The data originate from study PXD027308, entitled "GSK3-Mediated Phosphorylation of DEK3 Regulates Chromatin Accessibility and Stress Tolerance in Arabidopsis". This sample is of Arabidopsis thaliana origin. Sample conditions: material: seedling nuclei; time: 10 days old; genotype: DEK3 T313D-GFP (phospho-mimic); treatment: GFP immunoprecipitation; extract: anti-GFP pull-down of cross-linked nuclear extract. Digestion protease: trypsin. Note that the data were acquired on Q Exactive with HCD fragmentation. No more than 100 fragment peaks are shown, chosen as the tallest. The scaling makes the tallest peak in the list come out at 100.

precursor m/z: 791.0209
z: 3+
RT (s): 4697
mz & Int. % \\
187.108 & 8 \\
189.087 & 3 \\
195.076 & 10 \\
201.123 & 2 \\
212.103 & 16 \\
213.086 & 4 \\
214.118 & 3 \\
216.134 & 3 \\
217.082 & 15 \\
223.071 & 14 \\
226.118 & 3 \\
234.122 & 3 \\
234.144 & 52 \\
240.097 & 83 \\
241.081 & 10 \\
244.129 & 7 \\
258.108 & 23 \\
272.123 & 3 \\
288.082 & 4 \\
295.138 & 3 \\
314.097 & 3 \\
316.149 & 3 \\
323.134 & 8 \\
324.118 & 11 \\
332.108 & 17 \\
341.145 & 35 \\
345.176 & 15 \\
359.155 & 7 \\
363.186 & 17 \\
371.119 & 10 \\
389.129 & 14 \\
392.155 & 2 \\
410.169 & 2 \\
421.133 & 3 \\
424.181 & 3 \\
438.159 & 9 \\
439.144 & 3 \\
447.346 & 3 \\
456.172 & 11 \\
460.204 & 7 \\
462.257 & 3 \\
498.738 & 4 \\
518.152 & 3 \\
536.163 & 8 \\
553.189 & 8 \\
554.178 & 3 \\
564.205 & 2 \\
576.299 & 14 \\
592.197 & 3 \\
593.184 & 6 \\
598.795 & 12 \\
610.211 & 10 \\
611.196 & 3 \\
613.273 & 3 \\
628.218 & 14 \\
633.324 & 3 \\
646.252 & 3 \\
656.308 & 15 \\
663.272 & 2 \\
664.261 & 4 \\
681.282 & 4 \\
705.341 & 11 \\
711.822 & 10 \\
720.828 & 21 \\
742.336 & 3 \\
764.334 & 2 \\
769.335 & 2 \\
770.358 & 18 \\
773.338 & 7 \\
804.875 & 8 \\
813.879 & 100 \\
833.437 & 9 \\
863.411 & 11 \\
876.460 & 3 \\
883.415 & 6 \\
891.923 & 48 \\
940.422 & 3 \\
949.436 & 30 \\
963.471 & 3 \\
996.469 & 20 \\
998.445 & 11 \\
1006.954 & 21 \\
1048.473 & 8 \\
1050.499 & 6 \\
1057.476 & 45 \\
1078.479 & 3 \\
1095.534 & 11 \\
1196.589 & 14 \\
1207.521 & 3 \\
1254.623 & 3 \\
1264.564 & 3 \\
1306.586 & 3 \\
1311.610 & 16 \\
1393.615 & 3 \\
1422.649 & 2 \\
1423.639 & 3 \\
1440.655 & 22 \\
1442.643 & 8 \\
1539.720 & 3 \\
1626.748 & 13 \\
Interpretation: EQTDDGVSVEDTVM[Dioxidation]KENVESK (strong, 90%)
Modified residues: dioxidation on M14; Molecular formula: C94H155N25O44S; Precursor mass error: +1.2 ppm; Share of listed intensity explained: 79%; Residues whose order the peaks leave open: E1-Q2, S20-K21
Matched peaks: 187.108 int. VS, 189.087 int. TD-CO, 201.123 int. TV, 214.118 int. NV, 216.134 y(2)-H2O+, 217.082 int. TD, 226.118 int. GVS-H2O, 234.144 y(2)+, 240.097 b(2)-H2O+, 241.081 b(2)-NH3+, 244.129 int. GVS, 258.108 b(2)+, 272.123 int. DGV, 288.082 int. DDG, 314.097 int. TDD-H2O, 316.149 int. SVE, 332.108 int. TDD, 341.145 b(3)-H2O+, 345.176 y(3)-H2O+, 359.155 b(3)+, 363.186 y(3)+, 389.129 int. TDDG, 456.172 b(4)-H2O+, 462.257 y(4)+, 498.738 y(8)++, 576.299 y(5)+, 598.795 y(10)++, 628.218 b(6)-H2O+, 656.308 y(11)++, 705.341 y(6)+, 711.822 y(12)-H2O++, 720.828 y(12)++, 770.358 y(13)++, 804.875 y(14)-H2O++, 813.879 y(14)++, 833.437 y(7)+, 863.411 y(15)++, 883.415 y(16)-NH3++, 891.923 y(16)++, 949.436 y(17)++, 996.469 y(8)+, 998.445 y(18)-NH3++, 1006.954 y(18)++, 1048.473 y(19)-H2O++, 1057.476 y(19)++, 1095.534 y(9)+, 1196.589 y(10)+, 1311.610 y(11)+, 1422.649 y(12)-H2O+, 1440.655 y(12)+, 1539.720 y(13)+, 1626.748 y(14)+